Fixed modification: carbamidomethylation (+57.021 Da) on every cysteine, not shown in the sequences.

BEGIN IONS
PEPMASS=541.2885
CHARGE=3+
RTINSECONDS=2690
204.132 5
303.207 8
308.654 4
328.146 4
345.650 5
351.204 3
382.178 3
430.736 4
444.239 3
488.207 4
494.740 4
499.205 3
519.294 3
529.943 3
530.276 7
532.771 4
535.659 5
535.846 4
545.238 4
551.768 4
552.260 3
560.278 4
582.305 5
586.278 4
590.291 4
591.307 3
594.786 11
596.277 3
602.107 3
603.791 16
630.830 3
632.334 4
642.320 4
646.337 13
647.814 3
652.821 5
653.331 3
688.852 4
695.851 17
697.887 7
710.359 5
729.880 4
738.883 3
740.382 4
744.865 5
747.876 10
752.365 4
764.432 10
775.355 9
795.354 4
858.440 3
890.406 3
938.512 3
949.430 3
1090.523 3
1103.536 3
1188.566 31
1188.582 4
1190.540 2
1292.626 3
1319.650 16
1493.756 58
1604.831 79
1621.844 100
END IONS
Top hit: KTDDRLEFNSIVGK [99%]
Mods: none; Error: -2.1 ppm; Share of listed intensity explained: 50%; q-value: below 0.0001; Observed mass: 1620.844 Da; Residues the ladder does not order: T2-R5, L6-E7, F8-N9, G13-K14
Assigned peaks: p = 1621.844, y13 = 1493.756, b10-H2O = 1188.566, b11 = 1319.650, b10^2 = 603.791, b10-H2O^2 = 594.786, y7 = 764.432, y3 = 303.207, y2 = 204.132, b8-NH3^2 = 494.740, b9^2 = 560.278, b5^2 = 308.654, b3-NH3 = 328.146, internal TDDR = 488.207, b9-NH3^2 = 551.768, y11-NH3^2 = 630.830, b7 = 858.440, y13-NH3^2 = 738.883

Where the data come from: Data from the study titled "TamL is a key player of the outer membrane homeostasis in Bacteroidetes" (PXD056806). Origin (species): Flavobacterium johnsoniae. Sample conditions: medium: CYE medium. Digestion protease: trypsin. Acquisition instrument: timsTOF Pro.